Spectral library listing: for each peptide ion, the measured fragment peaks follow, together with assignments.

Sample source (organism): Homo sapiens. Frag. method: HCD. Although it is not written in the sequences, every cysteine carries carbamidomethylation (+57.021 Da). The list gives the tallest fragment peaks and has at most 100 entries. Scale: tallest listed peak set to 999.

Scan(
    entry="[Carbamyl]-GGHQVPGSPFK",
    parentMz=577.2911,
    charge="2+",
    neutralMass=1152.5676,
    m_z=[84.081,110.071,110.079,120.080,129.102,130.086,147.113,155.081,155.091,167.092,185.092,195.087,214.118,217.133,224.102,224.114,228.133,234.098,242.113,245.128,250.092,252.109,263.139,266.124,267.119,269.136,276.169,278.089,294.181,295.115,312.141,314.150,323.145,339.164,347.182,365.192,373.223,380.168,391.233,395.178,405.161,406.146,422.215,423.173,451.239,458.239,460.256,477.218,478.265,479.234,481.248,486.233,489.761,494.246,498.766,504.239,505.214,509.758,517.274,522.241,527.280,535.286,538.268,546.784,547.276,555.788,559.775,560.267,568.289,568.779,614.328,632.340,676.315,713.394,720.341,728.308,731.408,745.337,763.346,841.456,842.444,859.468,1007.471],
    intensity=[124,371,16,20,199,134,266,15,18,35,15,47,17,91,28,23,16,47,48,96,18,92,28,67,249,34,20,33,124,371,136,17,57,17,17,33,39,147,434,63,31,68,33,722,32,33,51,13,68,139,50,47,26,80,176,50,54,31,16,553,37,68,28,18,64,171,27,20,58,95,110,999,34,49,29,18,281,123,92,53,139,101,14],
    ion=["immonium K-17","immonium H","","immonium F","y1-18","y1-17","y1","PG internal","","GH-28 internal","SP internal","GH internal","","PF-28 internal","PGS-18 internal","","QV internal","","PGS internal","PF internal","","","","HQ internal","a3","","y2-18","","y2","b3","","","GHQ internal","PGSP internal","","HQV internal","y3-18","","y3","a4","b4-18","b4-17","GHQV internal","b4","","","y4-18","","y4","","","PGSPF internal","y9-18^2","a5","y9^2","b10^2","b5-17","","y5-18","b5","y10^2","y5","","","","","","","precursor-18^2","precursor-17^2","y6-18","y6","b7","y7-18","","","y7","b8-18","b8","y8-18","y8-17","y8","b10"]
)
ID confidence: 99%

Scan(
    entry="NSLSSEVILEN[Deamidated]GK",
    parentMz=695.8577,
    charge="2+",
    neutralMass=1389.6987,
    m_z=[101.071,102.055,120.081,125.107,129.065,129.102,129.227,129.509,136.075,144.108,147.112,152.459,153.101,157.060,159.091,173.127,174.086,181.096,184.071,185.164,197.128,201.123,202.082,204.134,213.159,214.155,229.117,242.149,244.093,275.171,297.154,298.141,301.152,304.161,315.165,319.159,365.177,378.192,448.205,516.275,561.286,601.305,629.354,632.342,658.320,674.365,678.315,687.838,745.420,755.377,773.433,815.418,816.429,819.385,856.421,927.453,928.470,937.445,989.503,1037.533,1055.511,1076.547,1189.608,1211.650],
    intensity=[89,54,45,84,67,73,34,34,76,36,57,45,40,73,44,53,201,162,54,238,39,135,248,79,47,161,76,143,84,49,71,40,67,46,233,207,59,245,158,52,234,163,42,51,206,146,52,68,54,999,88,46,62,51,206,85,40,182,238,62,46,501,165,166],
    ion=["","immonium E","","","","y1-18","","","","","y1","","","","","","a2","","b2-18","","","","b2","y2","","","","","","","b3-18","b3-17","y3-18","","b3","y3","","","y4","","y5","","","","","y6","","","","","y7","","","","","","","","y9","","b10-17","y10","y11",""]
)
ID confidence: 99%

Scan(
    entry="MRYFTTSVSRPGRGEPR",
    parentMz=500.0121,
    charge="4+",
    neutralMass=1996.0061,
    m_z=[101.071,102.055,104.053,110.072,112.087,113.072,115.087,116.071,120.081,129.103,136.076,155.082,157.109,159.113,174.070,175.119,185.092,187.108,212.140,227.113,229.101,254.161,255.145,259.166,271.123,272.172,283.144,285.647,288.150,311.138,327.166,336.171,376.197,384.710,391.687,399.888,423.218,451.213,458.236,463.244,467.253,469.254,486.999,489.004,489.255,491.751,495.507,495.757,496.007,497.246,497.763,506.277,513.935,514.267,516.277,516.610,533.277,547.298,560.954,561.619,565.292,566.625,566.958,569.314,570.283,570.629,575.956,576.290,578.818,582.306,586.274,590.814,598.281,599.328,608.309,611.314,614.313,616.988,617.322,620.331,641.338,649.852,671.332,681.319,691.862,699.330,700.384,700.876,705.857,706.357,719.860,720.361,723.353,751.385,782.366,800.381,822.426,869.397,887.406,909.455],
    intensity=[37,41,182,102,88,33,112,64,260,131,225,32,29,101,33,190,35,52,32,35,38,34,73,58,217,999,88,117,105,31,42,28,27,68,34,27,31,95,61,37,44,29,28,50,69,37,60,96,88,46,255,29,29,60,37,56,28,126,32,33,28,212,265,37,98,97,195,241,32,34,61,234,172,62,33,33,57,36,82,56,142,43,35,86,83,70,33,64,43,46,37,54,66,59,39,31,29,34,44,65],
    ion=["","immonium E","immonium M","","immonium R-17","","","","immonium F","","immonium Y","PG internal","y1-18","SV-28 internal","","y1","","SV internal","","","","y2-18","y2-17","","b2-17","y2","YF-28 internal","","b2","YF internal","","","y7-17^2","y7^2","b6-18^2","y11^3","a3","b3","y4","","y13^3","","","","","","precursor-18^4","precursor-17^4","precursor-17^4+i","PGRGE internal","y9-17^2","y9^2","b13^3","","y14^3","y14^3+i","","y10-17^2","","","","","","","a4","y15^3","b15^3","b15^3+i","","","","y11-17^2","b4","y11^2","b16^3","","","","","","y12-17^2","y12^2","a5","b5-18","y13-17^2","b5","","","","","","","","y7-17","b6-18","b6","","b7-18","b7",""]
)
ID confidence: 99%

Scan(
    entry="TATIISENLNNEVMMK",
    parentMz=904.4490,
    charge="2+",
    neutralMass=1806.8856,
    m_z=[120.082,129.103,130.087,131.891,136.076,145.098,147.105,147.113,161.278,163.529,169.134,171.180,173.092,173.129,175.145,187.145,197.129,199.181,201.123,204.135,206.269,215.139,216.098,227.176,228.135,230.114,241.156,253.245,256.129,262.576,268.166,274.140,278.155,284.162,287.137,294.182,315.168,324.191,341.219,343.161,343.199,349.322,359.229,369.214,373.278,387.224,392.013,409.193,447.257,454.191,456.245,482.296,487.253,500.310,508.262,567.275,570.334,585.266,587.239,589.225,637.315,684.327,696.840,717.284,740.886,751.348,782.352,784.326,828.909,848.363,865.394,886.433,894.937,912.949,978.478,994.369,1013.491,1063.061,1092.519,1093.540,1157.448,1221.556,1270.529,1291.571,1308.597,1347.688,1389.555,1421.675,1773.009],
    intensity=[126,147,124,22,141,116,19,240,18,19,39,20,269,144,23,191,64,34,58,68,24,191,165,54,39,32,31,26,979,22,67,579,161,46,62,129,56,28,230,42,40,29,169,783,31,299,29,346,214,50,52,71,55,36,219,56,37,48,47,36,35,38,39,36,123,223,999,53,37,60,349,155,40,290,163,306,54,51,352,55,67,305,100,155,977,49,40,386,37],
    ion=["","y1-18","y1-17","","","a2","","y1","","","","","b2","IS-28 internal","","TI-28 internal","TI-18 internal","II-28 internal","IS internal","","","TI internal","","II internal","NL internal","","","","b3-18","","","b3","y2","","","","","","","NEV internal","","","a4","b4-18","","b4","","y3","","","","b5-18","","b5","y4","","","","","","y5","","","","","y6","","","","y7-17","y7","","","","y8","","","","y9","","","y10","","y11-17","y11","","","y12",""]
)
ID confidence: 99%

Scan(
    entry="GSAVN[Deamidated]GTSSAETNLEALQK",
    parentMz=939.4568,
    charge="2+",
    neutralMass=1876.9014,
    m_z=[101.071,102.055,110.072,120.081,127.050,129.102,130.086,133.127,136.076,143.118,145.061,147.113,151.138,153.066,171.076,171.113,173.092,175.119,181.139,198.087,201.087,211.667,216.098,217.082,228.134,229.118,231.098,240.134,243.134,244.093,244.166,251.102,256.093,257.161,258.145,259.092,263.103,265.181,269.161,270.145,274.103,275.171,279.098,286.140,287.171,314.171,315.166,343.125,355.161,364.249,370.135,373.220,376.187,388.256,397.172,408.140,412.147,435.287,459.293,505.230,537.184,576.266,588.335,629.338,689.404,693.273,694.419,701.420,747.314,815.463,831.914,872.422,875.549,895.530,900.468,900.802,902.959,906.139,906.475,906.809,912.142,912.475,912.813,916.510,921.548,983.455,1000.483,1015.009,1027.540,1045.553,1113.567,1116.590,1203.622,1212.635,1290.654,1383.698,1391.702,1448.727,1545.738,1563.751],
    intensity=[61,106,73,120,51,176,60,78,271,166,73,123,66,90,68,85,53,90,171,999,86,63,631,55,55,57,69,57,74,88,52,79,65,95,178,153,60,83,124,56,65,153,117,65,303,82,141,94,52,67,58,63,71,170,53,120,53,62,376,82,128,166,227,96,131,65,97,125,54,137,53,274,176,134,53,83,51,237,497,466,89,80,84,266,56,52,164,185,53,255,259,205,265,66,320,113,129,134,123,481],
    ion=["immonium Q","immonium E","","","b2-18","y1-18","y1-17","","","AV-28 internal","b2","y1","","","","AV internal","AE-28 internal","","","b3-18","AE internal","","b3","","NL internal","","ET internal","","LE internal","","","","N[Deamidated]GT-18 internal","y2-18","y2-17","","","","","","N[Deamidated]GT internal","y2","","AVN[Deamidated] internal","a4","LEA internal","b4","","","","","","","y3","","","","","y4","","","","y5","","","","","y6","","y7","y16^2","","","","","","","","","","","","","y8","","","","","y9-18","y9","","y10","y11","","y12","","y13","y14","y15-18","y15"]
)
ID confidence: 99%